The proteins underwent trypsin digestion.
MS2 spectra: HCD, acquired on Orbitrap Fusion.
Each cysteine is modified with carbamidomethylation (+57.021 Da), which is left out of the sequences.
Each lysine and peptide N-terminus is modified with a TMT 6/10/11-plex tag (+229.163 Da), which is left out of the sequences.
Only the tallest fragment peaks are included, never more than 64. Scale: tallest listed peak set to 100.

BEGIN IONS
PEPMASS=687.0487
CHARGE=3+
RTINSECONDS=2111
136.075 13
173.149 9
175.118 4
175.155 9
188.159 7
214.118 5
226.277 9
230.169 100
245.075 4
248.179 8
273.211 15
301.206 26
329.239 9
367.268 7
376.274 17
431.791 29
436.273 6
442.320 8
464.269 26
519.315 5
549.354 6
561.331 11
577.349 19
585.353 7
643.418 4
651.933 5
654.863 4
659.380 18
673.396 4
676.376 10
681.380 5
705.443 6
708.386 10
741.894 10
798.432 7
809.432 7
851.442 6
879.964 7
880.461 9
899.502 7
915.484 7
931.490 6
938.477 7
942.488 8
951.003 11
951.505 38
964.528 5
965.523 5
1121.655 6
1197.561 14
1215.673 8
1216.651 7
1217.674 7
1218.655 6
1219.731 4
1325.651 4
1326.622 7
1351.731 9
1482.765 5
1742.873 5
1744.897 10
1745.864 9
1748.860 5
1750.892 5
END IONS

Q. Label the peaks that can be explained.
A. y1 376.27 | y2²⁺ 367.27 | y3²⁺ 431.79 | y6 1121.66 | y6²⁺ 561.33 | y8 1351.73 | y8²⁺ 676.38 | y9 1482.77 | y9²⁺ 741.89 | y10²⁺ 798.43 | y11²⁺ 879.96 | b1 301.21 | b2 464.27 | b3 577.35 | b4 708.39 | b5 809.43 | b6 938.48 | b9 1197.56 | b10 1326.62 | a1 273.21 | a2 436.27 | a3 549.35 | precursor-NH3³⁺ 681.38 | int. DE 245.08 | imm(Y) 136.08 | cleaved tag 230.17 | y11²⁺ M+1 880.46

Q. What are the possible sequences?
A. AYLMTEGSDEKK, 99%

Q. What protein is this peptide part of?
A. Mitofusin-1 (MFN1, Q8IWA4), residues 123 to 134.

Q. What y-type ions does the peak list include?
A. y1, y2, y3, y6, y8, y9, y10 and y11.